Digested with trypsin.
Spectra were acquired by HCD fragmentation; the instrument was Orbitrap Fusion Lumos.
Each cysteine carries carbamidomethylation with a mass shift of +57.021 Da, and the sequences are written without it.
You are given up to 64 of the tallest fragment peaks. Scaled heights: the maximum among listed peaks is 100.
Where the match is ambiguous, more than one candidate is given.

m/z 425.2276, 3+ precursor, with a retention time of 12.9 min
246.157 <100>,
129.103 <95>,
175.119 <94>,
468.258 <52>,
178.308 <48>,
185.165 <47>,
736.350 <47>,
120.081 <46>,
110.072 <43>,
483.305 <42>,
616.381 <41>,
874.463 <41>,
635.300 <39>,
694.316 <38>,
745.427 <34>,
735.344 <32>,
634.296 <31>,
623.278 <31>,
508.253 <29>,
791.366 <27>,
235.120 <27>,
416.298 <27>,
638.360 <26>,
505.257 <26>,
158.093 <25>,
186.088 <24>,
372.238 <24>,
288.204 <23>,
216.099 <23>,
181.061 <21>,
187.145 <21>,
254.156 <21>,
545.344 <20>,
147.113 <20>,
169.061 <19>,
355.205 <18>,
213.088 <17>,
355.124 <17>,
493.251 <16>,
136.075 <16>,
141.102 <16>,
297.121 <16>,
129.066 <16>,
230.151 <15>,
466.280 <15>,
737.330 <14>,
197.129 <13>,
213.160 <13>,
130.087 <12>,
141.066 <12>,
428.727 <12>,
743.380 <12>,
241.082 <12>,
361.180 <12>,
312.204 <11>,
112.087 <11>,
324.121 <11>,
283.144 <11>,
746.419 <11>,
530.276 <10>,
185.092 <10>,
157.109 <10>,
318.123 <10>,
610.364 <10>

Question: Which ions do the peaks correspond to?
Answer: 175.12 (y1 +R), 246.16 (y2 +A), 361.18 (y3 +D), 508.25 (y4 +F), 623.28 (y5 +D), 694.32 (y6 +A), 791.37 (y7 +P), 254.16 (b2 +RP), 355.21 (b3 +T), 483.31 (b4 +K), 157.11 (y1-18), 158.09 (y1-17), 466.28 (b4-17), 112.09 (R-17 immonium), 120.08 (F immonium)

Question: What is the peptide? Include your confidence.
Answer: RPTKPADFDAR - very high

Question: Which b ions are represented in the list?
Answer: b2, b3 and b4.

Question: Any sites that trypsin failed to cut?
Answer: Zero.

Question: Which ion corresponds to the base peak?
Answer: Identity of m/z 246.157: y2 - the last 2 residues (AR), charge 1+.